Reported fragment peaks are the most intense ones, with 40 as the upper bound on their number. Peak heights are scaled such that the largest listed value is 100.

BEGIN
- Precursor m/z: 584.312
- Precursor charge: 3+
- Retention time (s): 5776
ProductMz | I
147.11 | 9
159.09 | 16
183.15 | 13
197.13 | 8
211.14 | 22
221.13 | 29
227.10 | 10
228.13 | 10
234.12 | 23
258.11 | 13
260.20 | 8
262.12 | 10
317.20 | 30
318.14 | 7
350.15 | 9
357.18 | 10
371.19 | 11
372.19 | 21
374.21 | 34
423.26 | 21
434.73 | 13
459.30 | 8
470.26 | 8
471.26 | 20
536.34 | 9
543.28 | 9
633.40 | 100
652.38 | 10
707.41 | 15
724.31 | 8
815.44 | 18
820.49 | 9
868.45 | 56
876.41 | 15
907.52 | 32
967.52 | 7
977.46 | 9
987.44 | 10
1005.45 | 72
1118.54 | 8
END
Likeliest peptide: KLFQEDDEIPLYLK
Confidence: very strong, 99%
Calculated monoisotopic mass: 1749.9189 Da
Cleavages seen: 7 of 13
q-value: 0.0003
Measured neutral mass: 1749.914 Da
Peptide ends: one end was not made by the enzyme
Residues whose order the peaks leave open: K1-D7
Fragment annotation: 147.11: y1; 183.15: internal IP-CO; 211.14: internal IP; 258.11: internal QE; 260.20: y2; 317.20: y5^2; 372.19: b6-H2O^2; 374.21: internal PLY; 423.26: y3; 536.34: y4; 633.40: y5; 876.41: b7; 977.46: a8; 987.44: b8-H2O; 1005.45: b8; 1118.54: b9

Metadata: Sample source (organism): Homo sapiens. Sample conditions: material: retinal pigment epithelium, organelle-enriched fraction; clinical group: no AMD (Minnesota Grading System stage 1). Protease: trypsin. MS used: Orbitrap Fusion Lumos.